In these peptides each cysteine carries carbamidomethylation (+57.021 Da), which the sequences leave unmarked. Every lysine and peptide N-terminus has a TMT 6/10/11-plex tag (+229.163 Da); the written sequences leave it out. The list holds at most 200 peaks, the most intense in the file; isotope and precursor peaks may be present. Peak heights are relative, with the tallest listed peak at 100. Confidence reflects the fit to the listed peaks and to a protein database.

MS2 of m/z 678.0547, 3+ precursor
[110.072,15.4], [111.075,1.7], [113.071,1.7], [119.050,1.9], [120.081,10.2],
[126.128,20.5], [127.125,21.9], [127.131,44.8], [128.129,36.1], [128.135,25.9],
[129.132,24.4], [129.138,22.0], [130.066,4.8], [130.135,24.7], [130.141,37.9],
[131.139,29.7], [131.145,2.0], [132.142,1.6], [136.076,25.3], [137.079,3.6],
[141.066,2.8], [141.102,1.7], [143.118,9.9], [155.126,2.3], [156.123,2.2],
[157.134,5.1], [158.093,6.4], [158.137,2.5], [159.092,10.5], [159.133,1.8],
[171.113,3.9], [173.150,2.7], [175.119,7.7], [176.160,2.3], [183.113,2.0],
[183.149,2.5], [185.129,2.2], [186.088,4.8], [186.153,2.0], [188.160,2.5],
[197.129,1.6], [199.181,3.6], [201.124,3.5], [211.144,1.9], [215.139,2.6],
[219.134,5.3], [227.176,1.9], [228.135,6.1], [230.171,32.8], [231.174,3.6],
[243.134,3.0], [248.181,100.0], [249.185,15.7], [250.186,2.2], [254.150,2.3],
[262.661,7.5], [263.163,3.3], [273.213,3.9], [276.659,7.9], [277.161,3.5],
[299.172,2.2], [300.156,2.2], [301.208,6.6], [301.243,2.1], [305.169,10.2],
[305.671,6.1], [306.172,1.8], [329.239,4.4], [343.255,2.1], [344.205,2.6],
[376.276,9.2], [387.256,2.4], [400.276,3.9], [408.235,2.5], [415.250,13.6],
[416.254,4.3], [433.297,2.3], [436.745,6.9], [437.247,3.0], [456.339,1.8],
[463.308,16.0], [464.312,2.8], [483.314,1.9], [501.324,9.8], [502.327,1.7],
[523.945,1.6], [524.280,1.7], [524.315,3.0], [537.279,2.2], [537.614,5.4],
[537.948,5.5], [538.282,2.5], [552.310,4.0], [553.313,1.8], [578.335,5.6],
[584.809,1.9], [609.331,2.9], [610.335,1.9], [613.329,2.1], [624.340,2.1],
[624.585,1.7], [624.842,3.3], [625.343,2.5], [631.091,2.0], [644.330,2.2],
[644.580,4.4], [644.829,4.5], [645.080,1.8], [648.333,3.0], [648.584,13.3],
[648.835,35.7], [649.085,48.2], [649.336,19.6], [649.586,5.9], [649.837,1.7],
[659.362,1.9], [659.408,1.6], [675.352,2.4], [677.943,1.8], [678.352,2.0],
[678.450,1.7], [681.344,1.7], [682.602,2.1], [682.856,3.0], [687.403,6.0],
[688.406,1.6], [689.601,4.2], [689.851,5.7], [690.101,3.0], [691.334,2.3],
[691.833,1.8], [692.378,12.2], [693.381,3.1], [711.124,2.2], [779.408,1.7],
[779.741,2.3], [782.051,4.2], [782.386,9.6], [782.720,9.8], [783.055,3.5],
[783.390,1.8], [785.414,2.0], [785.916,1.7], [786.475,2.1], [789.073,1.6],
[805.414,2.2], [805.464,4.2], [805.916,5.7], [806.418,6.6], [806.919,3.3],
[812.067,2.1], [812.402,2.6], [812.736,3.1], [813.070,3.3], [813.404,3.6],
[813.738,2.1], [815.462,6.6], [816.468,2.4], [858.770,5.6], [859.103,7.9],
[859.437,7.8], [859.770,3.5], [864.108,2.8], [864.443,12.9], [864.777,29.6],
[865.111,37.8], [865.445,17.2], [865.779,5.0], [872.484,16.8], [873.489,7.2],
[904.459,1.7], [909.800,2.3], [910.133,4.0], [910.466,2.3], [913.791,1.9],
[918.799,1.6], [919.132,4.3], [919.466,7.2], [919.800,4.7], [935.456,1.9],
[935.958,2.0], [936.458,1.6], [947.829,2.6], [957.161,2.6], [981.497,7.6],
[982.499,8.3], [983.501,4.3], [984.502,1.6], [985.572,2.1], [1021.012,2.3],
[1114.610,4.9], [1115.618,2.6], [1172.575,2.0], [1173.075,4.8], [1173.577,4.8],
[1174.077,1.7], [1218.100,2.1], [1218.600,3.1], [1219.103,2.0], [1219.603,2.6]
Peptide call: VATWQGIELINDSK
Conf.: confident
Close rivals: nothing close
PTMs: only the fixed ones | Formula: C86[13C]8H152N20[15N]2O27 | Theoretical neutral mass: 2031.1406 Da | Explained intensity: 34% | Cleavages seen: 13 of 13 | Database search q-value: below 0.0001 | From protein: UDP-N-acetylmuramoylalanine--D-glutamate ligase (murD, Q31MM2) | Order taken from the database: none
Peaks accounted for:
126.128 tag reporter
127.125 tag reporter
127.131 tag reporter
128.129 tag reporter
128.135 tag reporter
129.132 tag reporter
129.138 tag reporter
130.135 tag reporter
130.141 tag reporter
131.139 tag reporter
131.145 tag reporter
132.142 tag reporter 13C
159.092 imm. W
230.171 intact tag
231.174 intact tag 13C
301.243 a1
329.239 b1
376.276 y1
400.276 b2
463.308 y2
464.312 y2 13C
483.314 b3-H2O
501.324 b3
502.327 b3 13C
578.335 y3
659.408 a4
675.352 y4-NH3
687.403 b4
688.406 b4 13C
692.378 y4
693.381 y4 13C
805.464 y5
815.462 b5
816.468 b5 13C
872.484 b6
873.489 b6 13C
985.572 b7
1114.610 b8
1115.618 b8 13C

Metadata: Sample source (organism): Synechococcus elongatus PCC 7942 = FACHB-805. Experimental condition: strain: PCC 7942. The peptides result from digestion with trypsin. Data acquired on Q Exactive HF.